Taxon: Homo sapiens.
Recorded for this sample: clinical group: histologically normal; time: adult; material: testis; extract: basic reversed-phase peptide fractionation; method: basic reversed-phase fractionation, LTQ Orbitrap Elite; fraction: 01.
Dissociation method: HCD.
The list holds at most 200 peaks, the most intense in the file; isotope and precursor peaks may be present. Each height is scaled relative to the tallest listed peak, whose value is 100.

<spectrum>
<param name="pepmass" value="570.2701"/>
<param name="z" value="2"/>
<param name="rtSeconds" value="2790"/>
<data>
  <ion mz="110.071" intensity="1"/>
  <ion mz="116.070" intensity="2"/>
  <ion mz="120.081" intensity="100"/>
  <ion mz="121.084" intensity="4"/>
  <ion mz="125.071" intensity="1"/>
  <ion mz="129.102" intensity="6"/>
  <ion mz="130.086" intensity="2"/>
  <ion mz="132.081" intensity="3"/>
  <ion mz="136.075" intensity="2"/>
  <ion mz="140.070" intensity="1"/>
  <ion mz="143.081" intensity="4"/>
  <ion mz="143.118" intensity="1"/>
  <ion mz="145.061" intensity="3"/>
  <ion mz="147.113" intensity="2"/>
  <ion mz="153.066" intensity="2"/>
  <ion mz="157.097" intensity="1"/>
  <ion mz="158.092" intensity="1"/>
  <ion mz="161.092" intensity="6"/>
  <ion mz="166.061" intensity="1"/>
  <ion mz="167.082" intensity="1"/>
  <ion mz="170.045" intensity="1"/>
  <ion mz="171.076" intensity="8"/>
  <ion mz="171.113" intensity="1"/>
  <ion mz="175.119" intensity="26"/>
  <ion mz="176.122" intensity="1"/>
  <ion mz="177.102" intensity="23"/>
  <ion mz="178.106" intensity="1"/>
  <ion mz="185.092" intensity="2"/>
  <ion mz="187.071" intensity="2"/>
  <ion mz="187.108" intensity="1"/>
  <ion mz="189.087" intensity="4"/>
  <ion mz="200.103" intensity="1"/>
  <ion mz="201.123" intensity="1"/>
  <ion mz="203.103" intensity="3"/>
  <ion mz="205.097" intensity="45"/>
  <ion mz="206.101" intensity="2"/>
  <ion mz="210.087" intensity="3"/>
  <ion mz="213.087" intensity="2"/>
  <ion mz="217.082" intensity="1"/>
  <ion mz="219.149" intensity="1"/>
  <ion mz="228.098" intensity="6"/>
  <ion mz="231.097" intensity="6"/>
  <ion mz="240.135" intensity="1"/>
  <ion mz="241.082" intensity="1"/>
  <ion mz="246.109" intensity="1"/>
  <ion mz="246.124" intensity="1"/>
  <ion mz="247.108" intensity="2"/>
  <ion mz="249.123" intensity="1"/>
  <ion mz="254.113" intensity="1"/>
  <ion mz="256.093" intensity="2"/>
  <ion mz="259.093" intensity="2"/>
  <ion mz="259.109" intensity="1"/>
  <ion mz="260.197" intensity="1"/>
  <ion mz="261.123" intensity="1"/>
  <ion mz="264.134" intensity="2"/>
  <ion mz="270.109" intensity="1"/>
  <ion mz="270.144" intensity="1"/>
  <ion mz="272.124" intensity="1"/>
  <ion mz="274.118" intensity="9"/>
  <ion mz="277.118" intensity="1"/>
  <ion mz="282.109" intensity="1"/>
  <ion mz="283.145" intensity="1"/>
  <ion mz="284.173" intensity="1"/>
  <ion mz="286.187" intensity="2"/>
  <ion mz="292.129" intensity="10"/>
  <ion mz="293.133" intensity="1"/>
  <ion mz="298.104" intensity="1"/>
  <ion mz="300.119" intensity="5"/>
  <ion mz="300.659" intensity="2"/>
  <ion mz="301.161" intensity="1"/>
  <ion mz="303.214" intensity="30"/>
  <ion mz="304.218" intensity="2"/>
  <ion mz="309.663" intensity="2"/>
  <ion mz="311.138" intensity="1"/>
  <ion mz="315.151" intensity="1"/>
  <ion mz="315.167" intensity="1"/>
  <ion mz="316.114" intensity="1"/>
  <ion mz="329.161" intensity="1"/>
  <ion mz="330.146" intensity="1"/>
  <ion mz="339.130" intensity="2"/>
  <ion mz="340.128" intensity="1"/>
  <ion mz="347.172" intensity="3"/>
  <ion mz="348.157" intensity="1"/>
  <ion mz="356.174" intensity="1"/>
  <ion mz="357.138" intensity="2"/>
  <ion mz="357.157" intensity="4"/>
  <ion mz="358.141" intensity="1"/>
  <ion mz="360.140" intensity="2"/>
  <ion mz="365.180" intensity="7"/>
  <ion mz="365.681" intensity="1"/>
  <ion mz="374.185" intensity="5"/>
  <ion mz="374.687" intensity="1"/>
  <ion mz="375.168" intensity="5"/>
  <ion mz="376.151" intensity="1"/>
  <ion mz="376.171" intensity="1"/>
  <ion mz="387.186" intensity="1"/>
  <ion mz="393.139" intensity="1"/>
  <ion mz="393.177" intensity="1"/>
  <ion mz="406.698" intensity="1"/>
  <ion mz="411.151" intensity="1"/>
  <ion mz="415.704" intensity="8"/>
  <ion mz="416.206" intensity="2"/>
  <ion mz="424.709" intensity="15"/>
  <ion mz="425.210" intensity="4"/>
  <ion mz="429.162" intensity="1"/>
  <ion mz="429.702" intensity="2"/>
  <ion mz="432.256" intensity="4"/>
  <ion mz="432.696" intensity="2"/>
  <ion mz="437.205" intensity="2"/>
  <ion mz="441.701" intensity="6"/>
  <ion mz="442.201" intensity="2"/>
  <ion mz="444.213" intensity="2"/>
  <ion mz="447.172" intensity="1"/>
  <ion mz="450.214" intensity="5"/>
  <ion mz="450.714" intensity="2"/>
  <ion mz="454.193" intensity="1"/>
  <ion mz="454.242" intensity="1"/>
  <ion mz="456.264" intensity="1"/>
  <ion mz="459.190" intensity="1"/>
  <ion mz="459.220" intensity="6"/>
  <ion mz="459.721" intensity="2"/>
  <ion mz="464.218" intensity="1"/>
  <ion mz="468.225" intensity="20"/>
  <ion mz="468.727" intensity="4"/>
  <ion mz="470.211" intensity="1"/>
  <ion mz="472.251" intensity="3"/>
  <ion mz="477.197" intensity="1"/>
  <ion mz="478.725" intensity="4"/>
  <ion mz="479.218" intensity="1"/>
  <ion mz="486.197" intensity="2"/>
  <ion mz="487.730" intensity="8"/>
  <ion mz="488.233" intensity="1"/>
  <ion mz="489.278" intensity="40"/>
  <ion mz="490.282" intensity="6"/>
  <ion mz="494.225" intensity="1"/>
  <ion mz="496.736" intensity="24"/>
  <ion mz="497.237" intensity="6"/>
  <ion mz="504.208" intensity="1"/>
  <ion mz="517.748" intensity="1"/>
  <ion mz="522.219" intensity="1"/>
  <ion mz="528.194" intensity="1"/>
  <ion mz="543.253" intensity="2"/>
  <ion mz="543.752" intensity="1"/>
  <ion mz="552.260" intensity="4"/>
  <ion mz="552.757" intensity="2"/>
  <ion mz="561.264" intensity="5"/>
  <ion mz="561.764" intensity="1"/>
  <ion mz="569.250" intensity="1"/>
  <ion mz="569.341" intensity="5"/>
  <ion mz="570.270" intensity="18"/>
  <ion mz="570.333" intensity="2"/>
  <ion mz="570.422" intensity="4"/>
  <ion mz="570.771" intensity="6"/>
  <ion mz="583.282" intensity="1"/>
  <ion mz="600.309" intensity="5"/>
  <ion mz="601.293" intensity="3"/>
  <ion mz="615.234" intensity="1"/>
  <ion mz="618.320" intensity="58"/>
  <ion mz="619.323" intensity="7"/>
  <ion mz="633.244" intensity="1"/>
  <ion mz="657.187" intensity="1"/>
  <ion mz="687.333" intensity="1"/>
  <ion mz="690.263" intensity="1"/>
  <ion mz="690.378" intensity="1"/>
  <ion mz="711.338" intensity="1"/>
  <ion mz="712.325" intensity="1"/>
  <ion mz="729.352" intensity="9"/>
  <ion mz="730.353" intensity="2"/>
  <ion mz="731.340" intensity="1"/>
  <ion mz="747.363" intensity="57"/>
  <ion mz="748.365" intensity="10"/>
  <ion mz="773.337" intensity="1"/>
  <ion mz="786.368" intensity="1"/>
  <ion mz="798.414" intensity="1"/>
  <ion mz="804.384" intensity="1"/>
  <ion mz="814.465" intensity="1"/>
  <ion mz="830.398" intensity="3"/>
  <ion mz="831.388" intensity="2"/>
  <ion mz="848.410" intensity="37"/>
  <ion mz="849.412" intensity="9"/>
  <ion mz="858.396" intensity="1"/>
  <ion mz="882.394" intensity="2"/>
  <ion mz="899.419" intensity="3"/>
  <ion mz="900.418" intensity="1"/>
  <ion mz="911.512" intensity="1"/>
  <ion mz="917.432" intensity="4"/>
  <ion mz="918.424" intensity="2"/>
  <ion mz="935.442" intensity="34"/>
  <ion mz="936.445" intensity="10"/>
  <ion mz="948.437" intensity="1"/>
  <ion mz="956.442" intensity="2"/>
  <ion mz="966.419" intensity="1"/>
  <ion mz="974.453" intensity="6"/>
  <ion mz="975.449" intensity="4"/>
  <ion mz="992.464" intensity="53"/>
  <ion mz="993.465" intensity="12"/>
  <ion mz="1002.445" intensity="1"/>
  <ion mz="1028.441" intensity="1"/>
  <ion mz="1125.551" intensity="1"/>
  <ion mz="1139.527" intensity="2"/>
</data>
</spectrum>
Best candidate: FGSTEEGEKR (prob. 99%)
Mods: none | Theoretical neutral mass: 1138.5255 Da | Precursor mass error: +0.2 ppm | Matched intensity: 83% | Protein match: 26S proteasome non-ATPase regulatory subunit 12 (PSMD12, O00232) | Position in protein: 341-350 | Measured neutral mass: 1138.526 Da | Residues the ladder does not order: none
Labelled peaks: F immonium (120.08), y5 (618.32), y6 (747.36), y9 (992.46), b2 (205.10), y4 (489.28), y7 (848.41), y8 (935.44), y2 (303.21), y1 (175.12), y9^2 (496.74), a2 (177.10), y8^2 (468.23), precursor^2 (570.27), y7^2 (424.71), y9 isotope (993.47), b3 (292.13), y8 isotope (936.45), y6 isotope (748.37), b3-H2O (274.12), y6-H2O (729.35), y7 isotope (849.41), y9-H2O^2 (487.73), y7-H2O^2 (415.70), int ST-H2O (171.08), y5 isotope (619.32), y6-H2O^2 (365.18), y9-H2O (974.45), y9^2 isotope (497.24), int ST-CO (161.09), int GST-H2O (228.10), y8-H2O^2 (459.22), y4 isotope (490.28), int TE (231.10), precursor^2 isotope (570.77), precursor-H2O^2 (561.26), y5-H2O (600.31), y6^2 (374.19), b4-H2O (375.17), y8^2 isotope (468.73), F immonium isotope (121.08), int ST (189.09), y7^2 isotope (425.21), y8-H2O (917.43), y9-H2O isotope (975.45), y3 (432.26), int TE-CO (203.10), y4-NH3 (472.25), y7-H2O (830.40), y5-NH3 (601.29), int GS (145.06), int TE-H2O (213.09), int EE (259.09), y2-NH3 (286.19), y6-H2O isotope (730.35), y5^2 (309.66), a3 (264.13), y8-NH3 (918.42), y2 isotope (304.22), y8-H2O^2 isotope (459.72), y7-H2O^2 isotope (416.21), y7-NH3 (831.39), b2 isotope (206.10), int TEE (360.14), precursor (1139.53), int EG (187.07), y5-H2O^2 (300.66), b5-H2O (504.21), y6-H2O^2 isotope (365.68), y1-NH3 (158.09), int EE-H2O (241.08), a5 (494.23), y5-H2O^2 isotope (301.16), int EEG (316.11), int EEG-H2O (298.10), b3 isotope (293.13), precursor-H2O^2 isotope (561.76), y9-H2O^2 isotope (488.23), y1 isotope (176.12), int GST (246.11), b5 (522.22), int STEE (447.17), int GEK (315.17), a2 isotope (178.11), y6^2 isotope (374.69), b4-H2O isotope (376.17), b4 (393.18)